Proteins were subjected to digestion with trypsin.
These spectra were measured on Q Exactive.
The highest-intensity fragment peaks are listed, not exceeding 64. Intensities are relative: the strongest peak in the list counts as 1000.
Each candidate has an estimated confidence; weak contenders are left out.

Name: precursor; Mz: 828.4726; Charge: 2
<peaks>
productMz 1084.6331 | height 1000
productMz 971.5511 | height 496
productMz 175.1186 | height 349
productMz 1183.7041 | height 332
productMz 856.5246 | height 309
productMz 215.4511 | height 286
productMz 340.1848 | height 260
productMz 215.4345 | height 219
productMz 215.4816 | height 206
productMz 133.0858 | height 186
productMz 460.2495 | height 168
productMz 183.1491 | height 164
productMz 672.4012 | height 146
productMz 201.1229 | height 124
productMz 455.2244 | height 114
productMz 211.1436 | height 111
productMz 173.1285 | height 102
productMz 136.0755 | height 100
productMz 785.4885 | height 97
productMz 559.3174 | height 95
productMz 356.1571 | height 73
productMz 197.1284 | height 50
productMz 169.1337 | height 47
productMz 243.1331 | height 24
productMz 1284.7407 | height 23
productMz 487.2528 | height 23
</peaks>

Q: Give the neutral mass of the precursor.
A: 1654.931 Da, where the mass equals 2 times (m/z − 1.00728).

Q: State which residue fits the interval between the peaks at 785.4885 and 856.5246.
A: Difference 71.0361, in line with alanine (A) (residue mass 71.0371).

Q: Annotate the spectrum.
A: a2 at 173.1285, y1 at 175.1186, b2 at 201.1229, b5-H2O at 455.2244, y4 at 460.2495, y5 at 559.3174, y6 at 672.4012, y7 at 785.4885, y8 at 856.5246, y9 at 971.5511, y10 at 1084.6331, y11 at 1183.7041, y12 at 1284.7407

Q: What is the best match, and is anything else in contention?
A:
1. VTGNTVIDALLVAVDR: 99%

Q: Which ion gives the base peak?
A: Peak m/z 1084.6331 -> y10: the last 10 residues (IDALLVAVDR), charge 1+.

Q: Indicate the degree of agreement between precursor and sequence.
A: Computed m/z 828.4700, giving +3.2 ppm error.

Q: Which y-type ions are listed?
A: y1, y4, y5, y6, y7, y8, y9, y10, y11 and y12.

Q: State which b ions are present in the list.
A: b2.